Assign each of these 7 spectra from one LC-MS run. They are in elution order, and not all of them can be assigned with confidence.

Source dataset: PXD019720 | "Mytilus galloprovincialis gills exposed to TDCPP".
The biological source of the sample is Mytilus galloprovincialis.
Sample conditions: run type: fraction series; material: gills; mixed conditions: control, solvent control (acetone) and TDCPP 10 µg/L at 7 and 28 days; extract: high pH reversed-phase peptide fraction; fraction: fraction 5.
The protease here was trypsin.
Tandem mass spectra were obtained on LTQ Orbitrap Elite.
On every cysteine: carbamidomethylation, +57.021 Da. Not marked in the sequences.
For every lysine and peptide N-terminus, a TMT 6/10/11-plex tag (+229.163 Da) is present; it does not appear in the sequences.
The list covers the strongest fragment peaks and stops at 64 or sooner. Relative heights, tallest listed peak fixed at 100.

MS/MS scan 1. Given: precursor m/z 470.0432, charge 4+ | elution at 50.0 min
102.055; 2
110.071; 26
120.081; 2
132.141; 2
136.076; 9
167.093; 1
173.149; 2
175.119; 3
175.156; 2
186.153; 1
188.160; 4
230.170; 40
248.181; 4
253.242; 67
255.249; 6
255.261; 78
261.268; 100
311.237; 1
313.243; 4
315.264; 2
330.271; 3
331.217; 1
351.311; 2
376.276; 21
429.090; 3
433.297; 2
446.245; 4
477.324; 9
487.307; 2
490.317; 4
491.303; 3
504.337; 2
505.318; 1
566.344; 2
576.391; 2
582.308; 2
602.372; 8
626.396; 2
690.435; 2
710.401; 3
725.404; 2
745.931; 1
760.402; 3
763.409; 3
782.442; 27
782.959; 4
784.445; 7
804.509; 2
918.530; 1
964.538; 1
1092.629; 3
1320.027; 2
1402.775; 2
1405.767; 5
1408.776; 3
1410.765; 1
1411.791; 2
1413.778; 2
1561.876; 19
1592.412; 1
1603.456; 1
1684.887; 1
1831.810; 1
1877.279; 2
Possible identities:
1. TDKDKPEK - 90%
Modifications: only the fixed ones
Matched intensity: 15%
Protein match: Ig-like domain-containing protein (MGAL_10B063123, A0A8B6C7W9)
Residues: 130-137
Taxon: Mytilus galloprovincialis
Residues whose order the peaks leave open: K3-D4
Identified fragments:
376.28: y1
505.32: y2
602.37: y3
331.22: b1
446.25: b2
918.53: b4
487.31: y2-H2O
102.06: Imm-E
230.17: intact tag

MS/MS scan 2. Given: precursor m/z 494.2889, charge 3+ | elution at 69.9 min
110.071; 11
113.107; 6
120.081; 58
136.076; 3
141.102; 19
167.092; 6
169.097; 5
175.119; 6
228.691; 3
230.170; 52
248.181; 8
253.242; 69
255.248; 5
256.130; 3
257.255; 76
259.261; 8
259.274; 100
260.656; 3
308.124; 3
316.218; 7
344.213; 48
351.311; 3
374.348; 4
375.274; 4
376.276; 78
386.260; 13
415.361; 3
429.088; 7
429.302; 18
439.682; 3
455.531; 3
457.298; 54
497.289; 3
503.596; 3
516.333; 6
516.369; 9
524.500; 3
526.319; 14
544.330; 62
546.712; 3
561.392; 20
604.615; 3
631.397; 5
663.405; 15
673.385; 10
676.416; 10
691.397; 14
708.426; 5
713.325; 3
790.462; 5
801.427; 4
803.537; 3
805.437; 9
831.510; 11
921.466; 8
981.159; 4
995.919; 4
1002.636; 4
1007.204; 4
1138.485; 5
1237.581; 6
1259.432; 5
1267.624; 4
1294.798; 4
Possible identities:
1. NSLFNSNVK - 50%
2. NLSFNSNVK - 25%
These differ by one swap of neighbours.
Identified fragments, taking the likeliest candidate:
376.28: y1
676.42: y4
790.46: y5
344.21: b1
544.33: b3
691.40: b4
805.44: b5
526.32: b3-H2O
673.39: b4-H2O
316.22: a1
516.33: a3
663.41: a4
120.08: Imm-F
230.17: intact tag

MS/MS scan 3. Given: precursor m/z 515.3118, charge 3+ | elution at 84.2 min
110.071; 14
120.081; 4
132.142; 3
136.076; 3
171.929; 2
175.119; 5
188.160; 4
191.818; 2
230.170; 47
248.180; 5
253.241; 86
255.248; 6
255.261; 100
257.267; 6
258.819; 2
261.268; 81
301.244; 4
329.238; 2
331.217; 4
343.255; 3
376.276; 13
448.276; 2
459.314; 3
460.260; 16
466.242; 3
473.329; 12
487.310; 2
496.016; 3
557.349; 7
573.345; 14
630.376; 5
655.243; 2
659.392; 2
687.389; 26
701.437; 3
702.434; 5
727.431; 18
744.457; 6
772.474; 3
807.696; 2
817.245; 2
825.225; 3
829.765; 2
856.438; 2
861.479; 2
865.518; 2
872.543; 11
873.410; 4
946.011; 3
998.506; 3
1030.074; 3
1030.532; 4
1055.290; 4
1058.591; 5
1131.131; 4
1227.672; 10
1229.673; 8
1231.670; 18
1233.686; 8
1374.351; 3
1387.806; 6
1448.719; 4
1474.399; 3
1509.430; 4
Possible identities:
1. TELNLPDRK - 85%
Modifications: only the fixed ones
Matched intensity: 23%
Protein match: Caspase-3 (MGAL_10B001658, A0A8B6H6P4)
Residues: 71-79
Taxon: Mytilus galloprovincialis
Residues whose order the peaks leave open: P6-R8
Identified fragments:
376.28: y1
744.46: y4
331.22: b1
460.26: b2
573.35: b3
687.39: b4
630.38: y3-NH3
727.43: y4-NH3
659.39: a4
230.17: intact tag

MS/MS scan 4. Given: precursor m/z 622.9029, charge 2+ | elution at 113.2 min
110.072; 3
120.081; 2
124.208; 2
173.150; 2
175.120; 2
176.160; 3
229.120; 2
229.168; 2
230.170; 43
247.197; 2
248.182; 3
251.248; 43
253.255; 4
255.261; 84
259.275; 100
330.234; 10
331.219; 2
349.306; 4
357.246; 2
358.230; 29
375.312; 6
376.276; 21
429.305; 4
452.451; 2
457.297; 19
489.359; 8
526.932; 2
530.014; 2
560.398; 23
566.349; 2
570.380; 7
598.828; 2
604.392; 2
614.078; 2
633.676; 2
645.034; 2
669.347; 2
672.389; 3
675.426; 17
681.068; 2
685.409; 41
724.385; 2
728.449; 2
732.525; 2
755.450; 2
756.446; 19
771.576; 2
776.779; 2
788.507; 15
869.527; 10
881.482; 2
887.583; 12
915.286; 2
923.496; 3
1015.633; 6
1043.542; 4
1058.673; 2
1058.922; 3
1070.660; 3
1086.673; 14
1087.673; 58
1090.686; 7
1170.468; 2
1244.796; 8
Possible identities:
1. QVLDAIK - 75%
2. QVLDALK - 15%
I/L variants: identical fragment masses.
Identified fragments, taking the likeliest candidate:
376.28: y1
489.36: y2
560.40: y3
675.43: y4
788.51: y5
887.58: y6
358.23: b1
457.30: b2
570.38: b3
685.41: b4
756.45: b5
869.53: b6
330.23: a1
429.31: a2
728.45: a5
1244.80: prec
230.17: intact tag

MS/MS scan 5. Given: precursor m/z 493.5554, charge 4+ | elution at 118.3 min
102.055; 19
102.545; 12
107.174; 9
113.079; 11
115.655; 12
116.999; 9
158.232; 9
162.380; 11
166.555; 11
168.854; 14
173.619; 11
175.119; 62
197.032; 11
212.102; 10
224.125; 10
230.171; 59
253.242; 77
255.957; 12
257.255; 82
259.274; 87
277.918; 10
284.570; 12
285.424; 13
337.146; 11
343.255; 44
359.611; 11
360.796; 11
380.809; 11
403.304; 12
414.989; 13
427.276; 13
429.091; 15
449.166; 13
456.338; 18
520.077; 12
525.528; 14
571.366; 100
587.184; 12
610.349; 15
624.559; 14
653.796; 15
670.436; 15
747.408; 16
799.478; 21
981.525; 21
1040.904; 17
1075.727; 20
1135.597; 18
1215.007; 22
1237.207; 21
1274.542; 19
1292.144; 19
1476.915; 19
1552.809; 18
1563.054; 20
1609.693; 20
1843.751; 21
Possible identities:
1. LIDVEEKEILRR - 90%
Modifications: only the fixed ones
Matched intensity: 28%
Protein match: Flotillin (MGAL_10B054607, A0A8B6BIE8)
Residues: 268-279
Taxon: Mytilus galloprovincialis
Residues whose order the peaks leave open: E6-R11
Identified fragments:
175.12: y1
343.26: b1
456.34: b2
571.37: b3
670.44: b4
799.48: b5
427.28: y3-NH3
102.06: Imm-E
230.17: intact tag

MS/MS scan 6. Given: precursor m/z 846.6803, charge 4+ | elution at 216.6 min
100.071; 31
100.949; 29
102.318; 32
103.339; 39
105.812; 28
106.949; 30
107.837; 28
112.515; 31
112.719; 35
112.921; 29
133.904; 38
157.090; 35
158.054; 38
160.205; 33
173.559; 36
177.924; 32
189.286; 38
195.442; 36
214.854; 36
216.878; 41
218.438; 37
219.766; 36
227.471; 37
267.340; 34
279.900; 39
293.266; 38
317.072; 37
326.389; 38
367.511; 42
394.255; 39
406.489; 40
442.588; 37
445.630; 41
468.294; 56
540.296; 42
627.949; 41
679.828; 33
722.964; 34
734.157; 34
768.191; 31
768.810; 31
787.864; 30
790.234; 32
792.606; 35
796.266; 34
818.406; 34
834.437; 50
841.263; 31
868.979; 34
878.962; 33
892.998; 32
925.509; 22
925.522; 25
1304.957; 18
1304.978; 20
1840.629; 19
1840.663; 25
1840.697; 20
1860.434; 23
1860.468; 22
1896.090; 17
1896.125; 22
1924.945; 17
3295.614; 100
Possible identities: unidentified

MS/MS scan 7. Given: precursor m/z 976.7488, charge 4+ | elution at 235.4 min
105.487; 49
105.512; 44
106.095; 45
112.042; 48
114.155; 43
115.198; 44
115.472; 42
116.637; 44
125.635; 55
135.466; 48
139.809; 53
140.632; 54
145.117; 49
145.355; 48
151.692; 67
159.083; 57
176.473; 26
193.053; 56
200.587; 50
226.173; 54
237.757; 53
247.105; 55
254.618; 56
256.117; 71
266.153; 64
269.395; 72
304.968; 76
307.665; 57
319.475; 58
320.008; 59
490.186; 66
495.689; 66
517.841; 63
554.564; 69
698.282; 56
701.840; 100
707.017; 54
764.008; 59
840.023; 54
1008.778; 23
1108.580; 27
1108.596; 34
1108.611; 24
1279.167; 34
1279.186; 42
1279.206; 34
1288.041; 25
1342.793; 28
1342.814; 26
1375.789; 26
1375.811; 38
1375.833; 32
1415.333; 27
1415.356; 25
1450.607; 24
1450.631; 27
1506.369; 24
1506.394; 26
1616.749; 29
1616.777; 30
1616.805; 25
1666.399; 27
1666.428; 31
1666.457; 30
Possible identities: not identified